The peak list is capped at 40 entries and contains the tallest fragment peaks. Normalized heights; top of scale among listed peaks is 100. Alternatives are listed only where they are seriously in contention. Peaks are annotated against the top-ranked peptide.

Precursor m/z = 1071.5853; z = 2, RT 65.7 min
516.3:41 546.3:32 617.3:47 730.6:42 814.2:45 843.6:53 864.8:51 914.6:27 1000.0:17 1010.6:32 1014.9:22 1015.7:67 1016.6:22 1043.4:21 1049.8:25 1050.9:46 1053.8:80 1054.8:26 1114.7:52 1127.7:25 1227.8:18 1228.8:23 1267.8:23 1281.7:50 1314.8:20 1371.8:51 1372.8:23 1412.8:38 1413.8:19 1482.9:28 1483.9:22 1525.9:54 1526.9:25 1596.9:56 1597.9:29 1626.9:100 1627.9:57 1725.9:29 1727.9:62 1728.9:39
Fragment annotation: 516.3 = b5, 546.3 = y4, 617.3 = y5, 730.6 = y6, 814.2 = y16 2+, 843.6 = y7, 864.8 = y17 2+, 914.6 = y8, 1014.9 = y20 2+, 1015.7 = y9, 1016.6 = y9 isotope, 1114.7 = y10, 1127.7 = b12, 1227.8 = y11, 1228.8 = b13, 1281.7 = b14-H2O, 1314.8 = y12, 1371.8 = y13, 1372.8 = y13 isotope, 1412.8 = b15, 1413.8 = b15 isotope, 1525.9 = b16, 1526.9 = b16 isotope, 1596.9 = b17, 1597.9 = b17 isotope, 1626.9 = y16, 1627.9 = y16 isotope, 1725.9 = b18, 1727.9 = y17, 1728.9 = y17 isotope
Interpretation: [Acetyl]-ASTITPSAGSLVTALLAEIER
Reliability: 99%
PTMs: acetylation on the N-terminus
Molecular formula: C93H160N24O33
Mass error: -0.9 ppm
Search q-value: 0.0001
Protein's organism: Chlamydomonas reinhardtii
Precursor neutral mass: 2141.156 Da
Stretches of unproven order: S2-I4, P6-A8, I19-R21

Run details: Sample species: Chlamydomonas reinhardtii. Experimental condition: run type: fraction series; material: whole cells; fraction: 50. Enzyme: trypsin. For these spectra the fragmentation method was CID. Fragment m/z values are accurate only to about 0.5.